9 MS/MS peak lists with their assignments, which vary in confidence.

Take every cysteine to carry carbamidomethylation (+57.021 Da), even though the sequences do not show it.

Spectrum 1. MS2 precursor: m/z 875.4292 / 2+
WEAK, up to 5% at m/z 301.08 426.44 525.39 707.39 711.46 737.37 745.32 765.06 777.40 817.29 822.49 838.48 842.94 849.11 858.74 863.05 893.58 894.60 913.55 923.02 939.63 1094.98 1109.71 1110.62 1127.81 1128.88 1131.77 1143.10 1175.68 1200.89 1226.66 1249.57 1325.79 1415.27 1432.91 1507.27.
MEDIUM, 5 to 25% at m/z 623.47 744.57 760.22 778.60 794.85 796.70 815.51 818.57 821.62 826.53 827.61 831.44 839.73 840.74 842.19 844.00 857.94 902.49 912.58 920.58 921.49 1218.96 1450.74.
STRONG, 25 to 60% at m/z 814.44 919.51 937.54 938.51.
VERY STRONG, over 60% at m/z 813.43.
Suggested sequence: TRS[Phospho]VVNTVPTNSIGPQ
P(correct): 0.90
Alternative assignments: T[Phospho]RSVVNTVPTNSIGPQ [0.05]
These differ only in where the modification sits.
Formula: C70H121N22O28P; Share of listed intensity explained: 62%
Marked peaks, assuming the first: {"301.08": "y3 +GPQ", "813.43": "y8", "912.58": "y9 +V", "1127.81": "y11 +NT", "1226.66": "y12 +V", "1325.79": "y13 +V", "623.47": "b5", "737.37": "b6 +N", "838.48": "b7 +T", "937.54": "b8 +V", "1249.57": "b11 +PTN", "894.60": "y9-18", "1109.71": "y11-18", "426.44": "b4-98", "525.39": "b5-98", "821.62": "b7-17", "839.73": "b8-98", "919.51": "b8-18", "826.53": "precursor-98(2+)", "814.44": "y8 iso1", "822.49": "b7-17 iso1", "913.55": "y9 iso1", "938.51": "b8 iso1"}

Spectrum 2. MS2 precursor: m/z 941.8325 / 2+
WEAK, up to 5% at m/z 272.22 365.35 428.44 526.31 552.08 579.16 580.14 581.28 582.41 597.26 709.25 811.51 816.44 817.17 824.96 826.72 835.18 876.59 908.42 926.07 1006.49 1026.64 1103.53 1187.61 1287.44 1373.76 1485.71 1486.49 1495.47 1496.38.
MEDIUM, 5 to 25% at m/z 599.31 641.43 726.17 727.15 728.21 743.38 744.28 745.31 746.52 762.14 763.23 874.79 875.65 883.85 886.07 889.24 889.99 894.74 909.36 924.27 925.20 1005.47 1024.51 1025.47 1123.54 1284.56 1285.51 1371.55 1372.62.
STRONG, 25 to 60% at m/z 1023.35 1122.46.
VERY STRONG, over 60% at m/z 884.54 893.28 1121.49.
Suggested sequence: FSYNSYPDS[Phospho]TDSS[Phospho]PR
P(correct): 0.60
Alternative assignments: FSYNSYPDS[Phospho]TDS[Phospho]SPR [0.15]; FSYNSYPDST[Phospho]DSS[Phospho]PR [0.15]
These differ only in where the modification sits.
Marked peaks, assuming the first: {"272.22": "y2 +PR", "526.31": "y4 +SS[Phospho]", "641.43": "y5 +D", "909.36": "y7 +S[Phospho]T", "1121.49": "y9 +PD", "1284.56": "y10 +Y", "1371.55": "y11 +S", "1485.71": "y12 +N", "743.38": "y12(2+)", "824.96": "y13(2+) +Y", "599.31": "b5", "428.44": "y4-98", "811.51": "y7-98", "1023.35": "y9-98", "1103.53": "y9-18", "581.28": "b5-18", "744.28": "b6-18", "745.31": "b6-17", "893.28": "precursor-98(2+)", "1122.46": "y9 iso1", "1285.51": "y10 iso1"}

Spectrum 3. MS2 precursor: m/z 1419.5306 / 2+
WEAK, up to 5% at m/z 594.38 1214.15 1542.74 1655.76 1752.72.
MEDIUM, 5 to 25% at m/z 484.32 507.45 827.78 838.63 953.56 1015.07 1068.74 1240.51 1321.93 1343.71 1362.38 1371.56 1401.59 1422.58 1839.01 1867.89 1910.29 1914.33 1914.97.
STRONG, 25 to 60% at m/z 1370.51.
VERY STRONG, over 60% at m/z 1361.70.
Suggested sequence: unassigned

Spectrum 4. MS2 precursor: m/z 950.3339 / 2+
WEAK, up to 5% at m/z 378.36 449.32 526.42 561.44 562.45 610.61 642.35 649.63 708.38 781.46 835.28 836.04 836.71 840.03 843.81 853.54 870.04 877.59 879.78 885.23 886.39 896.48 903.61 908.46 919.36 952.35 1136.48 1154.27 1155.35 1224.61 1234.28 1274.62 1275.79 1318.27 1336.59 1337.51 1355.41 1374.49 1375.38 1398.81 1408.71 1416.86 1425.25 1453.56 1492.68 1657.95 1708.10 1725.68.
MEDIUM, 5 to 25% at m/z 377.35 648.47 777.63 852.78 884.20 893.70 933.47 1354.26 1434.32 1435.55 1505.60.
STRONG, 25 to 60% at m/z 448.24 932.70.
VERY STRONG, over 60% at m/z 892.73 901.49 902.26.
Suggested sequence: GANS[Phospho]DTNS[Phospho]DTESIASDR
P(correct): 0.40
Alternative assignments: GANS[Phospho]DTNSDT[Phospho]ESIASDR [0.25]; GANSDTNS[Phospho]DT[Phospho]ESIASDR [0.25]; GANSDT[Phospho]NS[Phospho]DTESIASDR [0.05]
These differ only in where the modification sits.
Source protein: Respiratory burst oxidase homolog protein D (RBOHD, Q9FIJ0); Location: 19-35; Taxon: Arabidopsis thaliana
Marked peaks, assuming the first: {"377.35": "y3 +SDR", "448.24": "y4 +A", "561.44": "y5 +I", "648.47": "y6 +S", "777.63": "y7 +E", "1274.62": "y11", "1725.68": "b16", "642.35": "b7-98", "1505.60": "b14-18", "901.49": "precursor-98(2+)", "378.36": "y3 iso1", "449.32": "y4 iso1", "649.63": "y6 iso1", "1275.79": "y11 iso1"}

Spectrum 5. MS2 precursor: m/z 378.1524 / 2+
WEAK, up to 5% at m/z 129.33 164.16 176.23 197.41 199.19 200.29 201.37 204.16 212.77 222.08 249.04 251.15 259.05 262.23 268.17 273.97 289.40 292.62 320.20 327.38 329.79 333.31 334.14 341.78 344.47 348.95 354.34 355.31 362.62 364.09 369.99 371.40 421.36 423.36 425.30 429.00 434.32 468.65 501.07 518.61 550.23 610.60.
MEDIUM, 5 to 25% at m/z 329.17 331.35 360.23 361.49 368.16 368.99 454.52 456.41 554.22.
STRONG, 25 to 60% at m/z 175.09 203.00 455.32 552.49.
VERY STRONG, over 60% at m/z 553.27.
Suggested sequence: SN[Deamidated]AT[Phospho]PGK
P(correct): 0.30
Alternative assignments: nothing close
Marked peaks: {"553.27": "y5", "203.00": "b2 +SN[Deamidated]", "175.09": "a2", "455.32": "y5-98 or b4", "329.17": "precursor-98(2+)", "368.99": "precursor-18(2+)", "554.22": "y5 iso1"}

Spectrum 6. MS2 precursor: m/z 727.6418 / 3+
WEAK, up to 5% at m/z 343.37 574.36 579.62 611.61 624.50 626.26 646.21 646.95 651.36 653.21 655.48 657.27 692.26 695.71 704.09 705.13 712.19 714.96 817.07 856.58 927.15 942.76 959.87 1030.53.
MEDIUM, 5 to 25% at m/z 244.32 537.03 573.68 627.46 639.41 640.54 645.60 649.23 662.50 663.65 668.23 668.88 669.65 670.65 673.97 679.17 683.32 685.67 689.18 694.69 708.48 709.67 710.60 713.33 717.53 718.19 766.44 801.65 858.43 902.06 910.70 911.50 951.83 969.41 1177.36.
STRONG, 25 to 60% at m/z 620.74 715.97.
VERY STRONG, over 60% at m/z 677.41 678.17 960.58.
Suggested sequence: no reliable match

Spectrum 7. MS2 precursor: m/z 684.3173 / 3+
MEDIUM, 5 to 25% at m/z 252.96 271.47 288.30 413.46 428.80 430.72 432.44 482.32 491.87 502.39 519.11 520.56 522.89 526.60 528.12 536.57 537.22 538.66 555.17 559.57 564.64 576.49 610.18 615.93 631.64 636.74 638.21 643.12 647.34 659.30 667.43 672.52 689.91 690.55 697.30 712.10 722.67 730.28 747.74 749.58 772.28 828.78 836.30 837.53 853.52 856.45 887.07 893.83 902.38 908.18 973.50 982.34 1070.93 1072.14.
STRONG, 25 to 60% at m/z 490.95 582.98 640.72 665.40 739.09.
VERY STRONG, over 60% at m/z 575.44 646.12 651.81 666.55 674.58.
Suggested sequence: S[Phospho]YTNLLDLASGNFPVM[Oxidation]GR
P(correct): 0.80
Alternative assignments: SYT[Phospho]NLLDLASGNFPVM[Oxidation]GR [0.20]
These differ only in where the modification sits.
Source protein: Probable alpha,alpha-trehalose-phosphate synthase [UDP-forming] 7 (TPS7, Q9LMI0); Location: 5-22; Taxon: Arabidopsis thaliana
Marked peaks, assuming the first: {"575.44": "y5", "288.30": "y5(2+)", "836.30": "y7 +NF", "490.95": "y9(2+) +SG", "526.60": "y10(2+) +A", "582.98": "y11(2+) +L", "640.72": "y12(2+) +D", "697.30": "y13(2+) +L", "659.30": "b5", "772.28": "b6 +L", "536.57": "b9(2+) +DLA", "665.40": "b12(2+) +SGN", "739.09": "b13(2+) +F", "528.12": "b4-18", "902.38": "b8-98", "982.34": "b8-18", "973.50": "b9-98", "689.91": "b13-98(2+)", "651.81": "precursor-98(3+)", "576.49": "y5 iso1"}

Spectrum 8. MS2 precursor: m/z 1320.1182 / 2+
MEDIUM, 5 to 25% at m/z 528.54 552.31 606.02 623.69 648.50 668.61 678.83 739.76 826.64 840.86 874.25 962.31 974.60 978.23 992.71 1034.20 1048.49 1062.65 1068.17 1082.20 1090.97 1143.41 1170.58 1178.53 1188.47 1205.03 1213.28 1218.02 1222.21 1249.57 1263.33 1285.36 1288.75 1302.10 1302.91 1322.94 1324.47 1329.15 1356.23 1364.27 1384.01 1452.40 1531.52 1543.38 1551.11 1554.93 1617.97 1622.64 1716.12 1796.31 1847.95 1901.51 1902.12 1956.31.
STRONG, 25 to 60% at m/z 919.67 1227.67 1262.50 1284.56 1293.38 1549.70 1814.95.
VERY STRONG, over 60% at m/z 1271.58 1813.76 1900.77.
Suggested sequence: not identified

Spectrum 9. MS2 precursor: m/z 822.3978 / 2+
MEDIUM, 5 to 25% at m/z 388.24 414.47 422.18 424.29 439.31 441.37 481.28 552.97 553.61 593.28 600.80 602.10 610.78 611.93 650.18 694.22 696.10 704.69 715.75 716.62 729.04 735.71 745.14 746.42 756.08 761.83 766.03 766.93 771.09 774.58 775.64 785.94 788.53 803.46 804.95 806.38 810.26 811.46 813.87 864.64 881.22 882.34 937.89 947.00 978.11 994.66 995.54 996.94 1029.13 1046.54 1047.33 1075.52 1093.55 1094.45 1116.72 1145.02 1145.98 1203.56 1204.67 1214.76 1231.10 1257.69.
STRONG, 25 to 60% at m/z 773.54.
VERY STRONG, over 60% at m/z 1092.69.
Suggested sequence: FYIQPLS[Phospho]PTEAAAR
P(correct): 0.95
Alternative assignments: nothing close
Formula: C72H111N18O24P; Share of listed intensity explained: 30%; Source protein: Oxygen-evolving enhancer protein 3-2, chloroplastic (PSBQ2, Q41932); Location: 119-132; Taxon: Arabidopsis thaliana
Marked peaks: {"388.24": "y4", "882.34": "y8", "1092.69": "y10 +PL", "610.78": "y11(2+) +Q", "424.29": "b3 +FYI", "994.66": "y10-98", "1075.52": "y10-17", "1203.56": "y11-17", "773.54": "precursor-98(2+)", "1093.55": "y10 iso1"}

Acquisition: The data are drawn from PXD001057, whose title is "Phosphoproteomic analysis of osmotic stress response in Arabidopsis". The sample under study is from Arabidopsis thaliana. Run on LTQ Orbitrap. Fragments were measured at unit resolution, so match them within 0.5 m/z.